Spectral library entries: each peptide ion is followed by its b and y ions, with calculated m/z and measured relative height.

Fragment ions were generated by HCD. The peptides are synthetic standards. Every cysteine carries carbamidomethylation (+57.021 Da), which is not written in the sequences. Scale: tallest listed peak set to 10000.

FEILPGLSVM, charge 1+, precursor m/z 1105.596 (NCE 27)
277.12 [1500](b2) 390.20 [2000](b3) 503.29 [500](b4) 603.32 [10000](y6) 657.36 [900](b6)
716.40 [1200](y7) 770.44 [900](b7) 857.48 [700](b8) 956.55 [700](b9)

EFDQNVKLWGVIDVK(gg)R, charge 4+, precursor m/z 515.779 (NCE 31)
175.12 [800](y1) 258.67 [500](y3++) 277.12 [200](b2) 316.18 [400](y4++) 372.72 [1899](y5++)
417.26 [2300](y2) 422.26 [200](y6++) 450.77 [200](y7++) 516.33 [3999](y3) 543.81 [300](y8++)
609.30 [800](b10++) 631.35 [10000](y4) 634.25 [100](b5) 658.84 [100](b11++) 664.40 [400](y10++)
713.93 [200](y11++) 733.32 [400](b6) 744.44 [3899](y5) 770.95 [300](y12++) 843.50 [300](y6)
900.53 [700](y7) 974.49 [100](b8) 1086.61 [100](y8) 1217.59 [300](b10)

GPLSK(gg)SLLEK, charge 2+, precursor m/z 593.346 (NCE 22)
147.11 [3799](y1) 155.08 [2600](b2) 268.17 [2700](b3) 276.16 [3201](y2) 355.20 [1100](b4)
389.24 [1600](y3) 459.77 [1000](y7++) 502.32 [1200](y4) 516.31 [2900](y8++) 564.83 [4900](y9++)
589.36 [5098](y5) 597.34 [2700](b5) 684.37 [1100](b6) 797.45 [1801](b7) 831.49 [3101](y6)
910.54 [3501](b8) 918.53 [10000](y7) 1031.61 [3501](y8) 1039.58 [4399](b9)

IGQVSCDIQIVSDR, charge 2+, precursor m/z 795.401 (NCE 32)
171.11 [1000](b2) 175.12 [2400](y1) 290.15 [500](y2) 299.17 [9102](b3) 377.18 [3899](y3)
398.24 [1100](b4) 476.25 [3401](y4) 485.27 [300](b5) 553.27 [100](y9++) 589.33 [2100](y5)
645.30 [100](b6) 646.32 [100](y11++) 717.39 [2600](y6) 760.33 [500](b7) 830.47 [2300](y7)
873.41 [200](b8) 945.50 [2100](y8) 1001.47 [300](b9) 1105.53 [3101](y9) 1114.56 [100](b10)
1192.56 [10000](y10) 1291.63 [3201](y11) 1476.71 [400](y13)

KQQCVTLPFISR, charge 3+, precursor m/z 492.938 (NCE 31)
175.12 [500](y1) 262.15 [400](y2) 273.13 [200](b4++) 310.18 [3401](y5++) 322.66 [200](b5++)
373.19 [1000](b6++) 375.24 [1600](y3) 385.22 [300](b3) 522.30 [2500](y4) 545.25 [1000](b4)
619.36 [10000](y5) 644.32 [500](b5) 732.44 [700](y6) 745.37 [1500](b6) 833.49 [700](y7)
858.45 [600](b7)

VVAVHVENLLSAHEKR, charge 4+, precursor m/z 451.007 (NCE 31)
175.12 [2100](y1) 199.14 [1801](b2) 285.16 [2100](y4++) 303.21 [2100](y2) 320.68 [1000](y5++)
364.20 [1500](y6++) 420.74 [800](y7++) 432.26 [1400](y3) 478.26 [10000](y12+++) 506.31 [500](b5)
511.28 [1700](y13+++) 534.30 [700](y9++) 534.96 [3899](y14+++) 567.98 [3101](y15+++) 569.32 [2200](y4)
598.82 [2600](y10++) 640.35 [2100](y5) 648.36 [3501](y11++) 716.89 [2700](y12++) 727.38 [7798](y6)
766.42 [400](y13++) 840.47 [2000](y7) 953.55 [200](y8) 1067.60 [300](y9) 1196.64 [300](y10)

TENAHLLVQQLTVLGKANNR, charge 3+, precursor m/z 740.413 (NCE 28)
175.12 [1666](y1) 231.10 [1666](b2) 345.14 [833](b3) 386.72 [2500](y7++) 474.24 [1666](y4)
503.77 [833](b9++) 553.24 [1666](b5) 567.80 [3333](b10++) 602.34 [2500](y5) 624.34 [1666](b11++)
659.36 [10000](y6) 674.86 [2500](b12++) 720.92 [1666](y13++) 772.44 [6665](y7) 777.46 [3333](y14++)
779.40 [2500](b7) 834.00 [2500](y15++) 871.51 [2500](y8) 878.47 [2500](b8) 902.53 [3333](y16++)
938.05 [833](y17++) 972.56 [4167](y9) 995.07 [833](y18++) 1006.53 [2500](b9) 1085.64 [833](y10)
1134.59 [1666](b10)

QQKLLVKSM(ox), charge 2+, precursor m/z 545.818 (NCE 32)
166.05 [10000](y1) 253.09 [8501](y2) 257.12 [1899](b2) 381.18 [9302](y3) 417.76 [1400](y7++)
480.25 [5801](y4) 481.79 [400](y8++) 498.30 [700](b4) 593.33 [7202](y5) 611.39 [500](b5)
706.42 [5498](y6) 710.46 [700](b6) 834.51 [4500](y7)

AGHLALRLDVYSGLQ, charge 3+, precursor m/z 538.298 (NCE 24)
147.08 [10000](y1) 260.16 [700](y2) 266.12 [400](b3) 317.18 [100](y3) 379.21 [400](b4)
404.21 [100](y4) 450.25 [200](b5) 474.27 [700](b9++) 523.81 [1600](b10++) 605.34 [1801](b11++)
648.86 [1300](b12++) 677.37 [8901](b13++) 733.91 [3101](b14++) 947.54 [100](b9) 1046.61 [400](b10)
1353.73 [1100](b13)

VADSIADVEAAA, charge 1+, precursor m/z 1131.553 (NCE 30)
171.11 [1700](b2) 286.14 [5601](b3) 373.17 [4600](b4) 486.26 [3999](b5) 672.32 [10000](b7)
771.39 [1500](b8) 900.43 [2500](b9) 971.47 [1100](b10)

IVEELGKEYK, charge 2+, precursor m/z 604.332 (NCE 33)
147.11 [1400](y1) 213.16 [4900](b2) 310.18 [2300](y2) 342.20 [800](b3) 369.21 [200](y6++)
433.73 [200](y7++) 439.22 [1100](y3) 471.24 [1200](b4) 498.26 [900](y8++) 547.79 [1700](y9++)
567.31 [900](y4) 584.33 [100](b5) 624.34 [4199](y5) 737.42 [3799](y6) 866.46 [3301](y7)
898.49 [600](b8) 995.50 [10000](y8) 1094.57 [2800](y9)

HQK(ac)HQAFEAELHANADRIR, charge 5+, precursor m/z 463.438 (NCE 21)
222.66 [1100](y3++) 287.15 [1700](b4++) 318.17 [2000](y8+++) 351.18 [3201](b5++) 355.87 [8501](y9+++)
372.71 [500](y6++) 386.70 [2100](b6++) 408.23 [3601](y7++) 422.56 [600](y11+++) 436.23 [400](b3)
460.23 [10000](b7++) 465.58 [600](y12+++) 476.76 [4500](y8++) 500.24 [1100](b12+++) 514.60 [1700](y13+++)
524.75 [2900](b8++) 533.30 [1400](y9++) 538.28 [2800](y14+++) 560.27 [2100](b9++) 573.29 [1899](b4)
585.62 [1000](b15+++) 597.82 [1400](y10++) 624.79 [6499](b10++) 633.34 [1801](y11++) 681.33 [1200](b11++)
697.86 [2400](y12++) 771.39 [400](y13++)

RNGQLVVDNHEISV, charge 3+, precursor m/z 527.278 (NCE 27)
118.09 [2500](y1) 205.12 [4700](y2) 228.62 [300](b4++) 285.16 [1100](b5++) 334.70 [900](b6++)
456.23 [3701](b4) 456.72 [300](y8++) 506.26 [100](y9++) 567.29 [1200](b10++) 569.32 [6899](b5)
584.30 [200](y5) 631.82 [10000](b11++) 668.38 [2900](b6) 688.36 [6001](b12++) 698.35 [400](y6)
731.87 [3301](b13++) 767.45 [300](b7) 813.37 [1300](y7) 882.48 [400](b8) 912.44 [3101](y8)
996.52 [300](b9) 1011.51 [400](y9)